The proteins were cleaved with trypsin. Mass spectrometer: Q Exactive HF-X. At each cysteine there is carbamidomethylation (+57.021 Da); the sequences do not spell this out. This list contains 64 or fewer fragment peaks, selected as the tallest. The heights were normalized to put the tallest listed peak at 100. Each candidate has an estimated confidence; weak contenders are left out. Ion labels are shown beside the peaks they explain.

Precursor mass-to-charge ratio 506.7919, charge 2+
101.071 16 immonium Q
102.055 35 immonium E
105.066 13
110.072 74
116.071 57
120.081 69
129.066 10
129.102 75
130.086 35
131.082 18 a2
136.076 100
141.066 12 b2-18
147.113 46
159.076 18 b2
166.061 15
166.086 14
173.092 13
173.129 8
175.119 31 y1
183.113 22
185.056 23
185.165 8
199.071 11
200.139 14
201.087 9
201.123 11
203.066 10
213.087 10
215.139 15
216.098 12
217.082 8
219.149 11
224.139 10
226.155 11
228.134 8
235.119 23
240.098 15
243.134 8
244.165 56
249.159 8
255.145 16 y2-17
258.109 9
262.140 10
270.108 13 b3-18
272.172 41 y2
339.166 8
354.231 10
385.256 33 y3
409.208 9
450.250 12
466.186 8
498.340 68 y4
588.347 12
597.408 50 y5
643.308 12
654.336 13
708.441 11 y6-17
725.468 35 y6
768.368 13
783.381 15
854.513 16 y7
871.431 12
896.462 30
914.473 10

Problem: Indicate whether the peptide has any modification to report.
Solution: Modifications to report: none.

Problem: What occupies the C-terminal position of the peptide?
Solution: Arginine (R).

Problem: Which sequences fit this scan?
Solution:
#1 ASEQVLLPR 99%